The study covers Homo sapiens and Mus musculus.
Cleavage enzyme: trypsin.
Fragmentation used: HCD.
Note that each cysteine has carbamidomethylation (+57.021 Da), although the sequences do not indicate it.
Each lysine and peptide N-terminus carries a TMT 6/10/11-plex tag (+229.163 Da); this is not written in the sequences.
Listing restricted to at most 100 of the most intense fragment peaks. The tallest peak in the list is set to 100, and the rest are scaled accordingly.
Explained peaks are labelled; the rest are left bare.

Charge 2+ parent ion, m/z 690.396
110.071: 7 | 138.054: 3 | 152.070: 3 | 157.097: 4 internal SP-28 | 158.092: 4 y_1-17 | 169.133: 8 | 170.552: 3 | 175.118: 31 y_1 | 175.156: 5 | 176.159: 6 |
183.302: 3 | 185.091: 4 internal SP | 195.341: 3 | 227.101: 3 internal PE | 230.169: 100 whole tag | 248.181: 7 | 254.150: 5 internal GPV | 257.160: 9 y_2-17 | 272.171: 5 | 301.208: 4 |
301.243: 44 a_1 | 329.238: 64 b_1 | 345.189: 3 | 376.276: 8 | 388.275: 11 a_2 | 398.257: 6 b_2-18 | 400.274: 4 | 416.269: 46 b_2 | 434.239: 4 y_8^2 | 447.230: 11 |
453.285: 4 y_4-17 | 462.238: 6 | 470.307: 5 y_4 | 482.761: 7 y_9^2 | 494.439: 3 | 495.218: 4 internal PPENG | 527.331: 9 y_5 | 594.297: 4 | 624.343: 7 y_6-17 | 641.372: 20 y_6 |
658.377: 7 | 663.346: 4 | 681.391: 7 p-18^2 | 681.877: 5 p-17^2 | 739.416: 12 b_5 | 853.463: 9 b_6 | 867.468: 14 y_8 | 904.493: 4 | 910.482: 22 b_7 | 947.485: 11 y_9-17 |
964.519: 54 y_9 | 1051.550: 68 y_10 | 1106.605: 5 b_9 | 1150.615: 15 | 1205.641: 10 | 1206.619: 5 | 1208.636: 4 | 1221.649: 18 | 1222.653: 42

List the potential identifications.
VSPPENGPVVR
How sure: 99%

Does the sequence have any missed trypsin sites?
No.

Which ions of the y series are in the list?
y1, y4, y5, y6, y8, y9 and y10.

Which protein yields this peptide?
Protein PRRC2B (Prrc2b, Q7TPM1, Mus musculus), residues 561 to 571.

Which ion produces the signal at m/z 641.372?
Ion: y_6. m/z: 641.372. Corresponds to the last 6 residues (NGPVVR), charge 1+.